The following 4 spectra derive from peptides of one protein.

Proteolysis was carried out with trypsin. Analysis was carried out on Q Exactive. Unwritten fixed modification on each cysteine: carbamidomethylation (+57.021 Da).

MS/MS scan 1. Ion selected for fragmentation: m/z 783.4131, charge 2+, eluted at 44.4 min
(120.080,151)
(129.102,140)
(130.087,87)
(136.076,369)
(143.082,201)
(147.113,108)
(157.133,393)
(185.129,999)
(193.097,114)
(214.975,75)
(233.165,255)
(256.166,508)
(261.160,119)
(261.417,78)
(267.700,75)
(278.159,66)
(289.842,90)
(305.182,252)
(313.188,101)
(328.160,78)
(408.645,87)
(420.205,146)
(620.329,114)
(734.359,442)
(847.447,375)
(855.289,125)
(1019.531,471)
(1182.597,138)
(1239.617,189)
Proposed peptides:
  LAAAGYTAINSLDGTK (confident, 99%)
Fragment assignments:
  129.102 y1-H2O
  130.087 y1-NH3
  136.076 imm. Y
  143.082 AA internal
  147.113 y1
  157.133 a2
  185.129 b2
  256.166 b3
  305.182 y3
  420.205 y4
  620.329 y6
  734.359 y7
  847.447 y8
  1019.531 y10
  1182.597 y11
  1239.617 y12

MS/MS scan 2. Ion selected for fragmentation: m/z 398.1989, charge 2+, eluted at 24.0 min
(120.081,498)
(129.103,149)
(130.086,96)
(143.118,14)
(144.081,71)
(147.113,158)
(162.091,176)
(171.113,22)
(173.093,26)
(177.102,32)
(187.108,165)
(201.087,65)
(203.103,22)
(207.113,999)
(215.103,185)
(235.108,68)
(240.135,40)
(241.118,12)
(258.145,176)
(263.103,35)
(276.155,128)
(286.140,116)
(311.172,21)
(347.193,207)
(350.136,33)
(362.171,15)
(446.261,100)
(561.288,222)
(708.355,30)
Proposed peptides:
  SFDVAEK (confident, 99%)
Fragment assignments:
  120.081 imm. F
  129.103 y1-H2O
  130.086 y1-NH3
  143.118 VA-CO internal
  147.113 y1
  171.113 VA internal
  173.093 AE-CO internal
  187.108 DV-CO internal
  201.087 AE internal
  207.113 a2
  215.103 DV internal
  235.108 b2
  258.145 y2-H2O
  263.103 FD internal
  276.155 y2
  286.140 DVA internal
  347.193 y3
  350.136 b3
  362.171 FDV internal
  446.261 y4
  561.288 y5
  708.355 y6

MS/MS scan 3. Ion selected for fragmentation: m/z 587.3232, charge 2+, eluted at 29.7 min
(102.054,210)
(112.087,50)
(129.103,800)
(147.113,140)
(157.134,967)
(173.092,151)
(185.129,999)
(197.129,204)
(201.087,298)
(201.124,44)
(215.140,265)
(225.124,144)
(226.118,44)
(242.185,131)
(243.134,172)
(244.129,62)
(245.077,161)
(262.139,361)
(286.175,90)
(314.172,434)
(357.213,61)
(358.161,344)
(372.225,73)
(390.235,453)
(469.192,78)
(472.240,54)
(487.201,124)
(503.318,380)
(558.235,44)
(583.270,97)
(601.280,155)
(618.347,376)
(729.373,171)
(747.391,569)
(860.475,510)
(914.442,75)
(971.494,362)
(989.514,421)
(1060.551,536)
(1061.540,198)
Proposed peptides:
  IAEIEDLKDK (confident, 99%)
Fragment assignments:
  102.054 imm. E
  129.103 y1-H2O
  147.113 y1
  157.134 a2
  173.092 AE-CO internal
  185.129 b2
  201.087 AE internal
  215.140 EI-CO internal
  225.124 EI-H2O internal
  242.185 LK internal
  243.134 EI internal
  244.129 y2-H2O
  245.077 ED internal
  262.139 y2
  286.175 a3
  314.172 b3
  357.213 DLK internal
  358.161 IED internal
  372.225 y3-H2O
  390.235 y3
  472.240 DLKD internal
  487.201 EIED internal
  503.318 y4
  618.347 y5
  729.373 y6-H2O
  747.391 y6
  860.475 y7
  989.514 y8
  1060.551 y9

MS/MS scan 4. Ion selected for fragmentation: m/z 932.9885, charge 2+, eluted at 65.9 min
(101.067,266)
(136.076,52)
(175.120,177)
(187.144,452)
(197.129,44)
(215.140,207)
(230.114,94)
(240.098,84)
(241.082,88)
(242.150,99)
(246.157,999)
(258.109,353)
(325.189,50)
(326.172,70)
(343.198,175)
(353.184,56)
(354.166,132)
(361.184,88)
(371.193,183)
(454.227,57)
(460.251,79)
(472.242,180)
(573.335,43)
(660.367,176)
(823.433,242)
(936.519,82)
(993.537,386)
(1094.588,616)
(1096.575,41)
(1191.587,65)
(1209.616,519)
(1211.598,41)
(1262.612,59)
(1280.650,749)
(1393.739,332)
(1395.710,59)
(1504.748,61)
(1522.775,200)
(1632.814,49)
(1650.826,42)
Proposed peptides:
  TLQELADTGLYSIVDAR (confident, 99%)
Fragment assignments:
  136.076 imm. Y
  175.120 y1
  187.144 a2
  197.129 b2-H2O
  215.140 b2
  230.114 QE-CO internal
  240.098 QE-H2O internal
  242.150 LQ internal
  246.157 y2
  258.109 QE internal
  325.189 b3-H2O
  326.172 b3-NH3
  343.198 b3
  353.184 LQE-H2O internal
  361.184 y3
  371.193 LQE internal
  454.227 b4-H2O
  460.251 y4
  472.242 b4
  573.335 y5
  660.367 y6
  823.433 y7
  936.519 y8
  993.537 y9
  1094.588 y10
  1209.616 y11
  1280.650 y12
  1393.739 y13
  1522.775 y14
  1632.814 y15-H2O
  1650.826 y15

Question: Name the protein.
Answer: Rhodanese-like protein (TPE_1762, S6A497, Treponema pedis).

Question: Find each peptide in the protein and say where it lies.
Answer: IAEIEDLKDK (50-59), TLQELADTGLYSIVDAR (110-126), SFDVAEK (170-176), LAAAGYTAINSLDGTK (177-192).

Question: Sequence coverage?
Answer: They account for 50 of the protein's 201 residues (25%).